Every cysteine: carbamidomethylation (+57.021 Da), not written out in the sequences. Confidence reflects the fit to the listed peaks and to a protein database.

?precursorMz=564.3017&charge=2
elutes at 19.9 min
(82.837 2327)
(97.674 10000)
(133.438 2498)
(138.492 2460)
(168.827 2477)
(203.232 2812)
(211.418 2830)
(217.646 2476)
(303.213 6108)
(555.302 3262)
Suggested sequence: QPAYIHDKR (0.90)
Mods: none
Molecular formula: C50H78N16O14
Intensity explained: 25%
Cleavages seen: 2 of 8
Protein's organism: Leishmania tarentolae
Neutral mass: 1126.589 Da
Order not shown by the fragments: Q1-I5, H6-D7, K8-R9
Peak labels: {"y(2)": 303.213, "y(4)": 555.302}

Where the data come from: Species in the dataset: Leishmania tarentolae and Trypanosoma cruzi cruzi. For digestion, trypsin was used. Instrument: Q Exactive, HCD.